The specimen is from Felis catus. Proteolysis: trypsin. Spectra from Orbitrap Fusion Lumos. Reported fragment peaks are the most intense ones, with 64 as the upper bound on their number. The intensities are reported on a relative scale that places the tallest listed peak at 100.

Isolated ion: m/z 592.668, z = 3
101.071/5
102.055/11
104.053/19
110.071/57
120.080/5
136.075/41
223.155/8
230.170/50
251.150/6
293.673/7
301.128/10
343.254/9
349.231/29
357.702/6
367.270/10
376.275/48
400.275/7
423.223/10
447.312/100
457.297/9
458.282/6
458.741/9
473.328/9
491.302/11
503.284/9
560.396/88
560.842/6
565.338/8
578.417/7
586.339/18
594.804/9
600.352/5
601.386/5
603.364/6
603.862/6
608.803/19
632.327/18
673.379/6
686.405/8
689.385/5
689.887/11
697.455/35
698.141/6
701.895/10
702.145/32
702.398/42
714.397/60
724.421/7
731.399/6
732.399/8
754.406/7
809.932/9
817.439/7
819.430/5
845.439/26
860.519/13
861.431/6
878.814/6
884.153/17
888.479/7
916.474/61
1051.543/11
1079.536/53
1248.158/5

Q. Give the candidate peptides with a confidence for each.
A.
#1 [+229.1629]-GIGEQMAYHLAK[+229.1629] - 99%

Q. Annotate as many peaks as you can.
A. 447.312 -> y2 | 560.396 -> y3 | 916.474 -> b7 | 714.397 -> b5 | 110.071 -> Imm-H | 1079.536 -> b8 | 230.170 -> tag ion | 376.275 -> y1 | 136.075 -> Imm-Y | 697.455 -> y4 | 349.231 -> y4^2 | 845.439 -> b6 | 104.053 -> Imm-M | 608.803 -> b9^2 | 586.339 -> b4 | 860.519 -> y5 | 102.055 -> Imm-E | 1051.543 -> a8 | 301.128 -> int YH | 457.297 -> b3 | 686.405 -> a5 | 223.155 -> int HL-CO | 817.439 -> a6 | 888.479 -> a7 | 400.275 -> b2 | 251.150 -> int HL | 101.071 -> Imm-Q

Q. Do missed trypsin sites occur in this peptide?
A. Zero.

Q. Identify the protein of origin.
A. 11-beta-hydroxysteroid dehydrogenase 1 (HSD11B1, A0ABI7W8E6), residues 45 to 56 (other genes whose proteins hold it: 1).

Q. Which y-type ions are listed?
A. y1, y2, y3, y4 and y5.